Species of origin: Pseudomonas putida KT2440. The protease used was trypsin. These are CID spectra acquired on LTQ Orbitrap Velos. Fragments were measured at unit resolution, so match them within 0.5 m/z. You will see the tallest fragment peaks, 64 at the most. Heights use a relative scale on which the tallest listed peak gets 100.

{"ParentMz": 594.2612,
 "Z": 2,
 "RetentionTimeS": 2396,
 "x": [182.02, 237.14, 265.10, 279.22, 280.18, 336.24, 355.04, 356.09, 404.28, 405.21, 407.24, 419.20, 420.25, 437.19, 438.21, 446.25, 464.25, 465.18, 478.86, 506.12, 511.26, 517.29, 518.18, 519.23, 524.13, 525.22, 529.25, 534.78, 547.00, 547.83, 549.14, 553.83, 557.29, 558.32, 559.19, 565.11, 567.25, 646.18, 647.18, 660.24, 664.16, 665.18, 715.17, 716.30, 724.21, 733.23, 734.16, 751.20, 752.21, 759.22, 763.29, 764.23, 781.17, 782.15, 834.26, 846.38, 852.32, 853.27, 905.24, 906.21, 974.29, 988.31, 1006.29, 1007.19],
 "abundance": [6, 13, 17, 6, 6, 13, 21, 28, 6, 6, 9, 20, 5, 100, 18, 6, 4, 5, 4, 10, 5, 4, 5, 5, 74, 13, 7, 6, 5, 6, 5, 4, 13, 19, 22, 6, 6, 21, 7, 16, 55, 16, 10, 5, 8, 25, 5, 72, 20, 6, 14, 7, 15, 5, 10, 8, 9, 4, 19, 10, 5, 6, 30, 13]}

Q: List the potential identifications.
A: TYAAGEASPGTY
ID confidence: secure, 99%

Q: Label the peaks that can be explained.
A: 182.02 -> y1 | 237.14 -> a2 | 265.10 -> b2 | 437.19 -> y4 | 438.21 -> y4 isotope | 464.25 -> b5 | 506.12 -> y5-H2O | 524.13 -> y5 | 525.22 -> y5 isotope | 565.11 -> a6 | 646.18 -> b7-H2O | 647.18 -> b7-H2O isotope | 664.16 -> b7 | 665.18 -> b7 isotope | 724.21 -> y7 | 733.23 -> b8-H2O | 734.16 -> b8-H2O isotope | 751.20 -> b8 | 752.21 -> b8 isotope | 763.29 -> y8-H2O | 764.23 -> y8-H2O isotope | 781.17 -> y8 | 782.15 -> y8 isotope | 834.26 -> y9-H2O | 852.32 -> y9 | 853.27 -> y9 isotope | 905.24 -> b10 | 906.21 -> b10 isotope | 988.31 -> b11-H2O | 1006.29 -> b11 | 1007.19 -> b11 isotope